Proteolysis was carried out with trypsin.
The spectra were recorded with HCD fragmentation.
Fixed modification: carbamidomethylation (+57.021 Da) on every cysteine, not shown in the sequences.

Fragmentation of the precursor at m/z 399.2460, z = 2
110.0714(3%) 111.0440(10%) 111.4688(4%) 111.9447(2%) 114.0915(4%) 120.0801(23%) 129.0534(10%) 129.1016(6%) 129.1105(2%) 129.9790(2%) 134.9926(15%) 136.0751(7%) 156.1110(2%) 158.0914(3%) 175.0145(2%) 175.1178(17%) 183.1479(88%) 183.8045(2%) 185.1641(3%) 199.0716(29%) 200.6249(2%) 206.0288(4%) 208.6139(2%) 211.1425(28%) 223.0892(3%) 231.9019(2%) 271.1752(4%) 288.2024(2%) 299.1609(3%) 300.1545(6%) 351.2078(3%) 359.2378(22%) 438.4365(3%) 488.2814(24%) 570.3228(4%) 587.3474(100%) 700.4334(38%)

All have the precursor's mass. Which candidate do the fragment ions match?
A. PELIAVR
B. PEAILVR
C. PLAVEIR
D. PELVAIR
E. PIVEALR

Choice E (PIVEALR). Matches (b and y ions) = 2 for A, 2 for B, 5 for C, 4 for D and 7 for E.

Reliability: 0.99
Peak labels: {"y_5": 587.35, "a_2": 183.15, "y_6": 700.43, "b_2": 211.14, "y_4": 488.28, "y_3": 359.24, "y_1": 175.12, "internal-VEA": 300.15, "y_2-NH3": 271.18, "y_5-NH3": 570.32, "y_1-NH3": 158.09, "y_2": 288.20}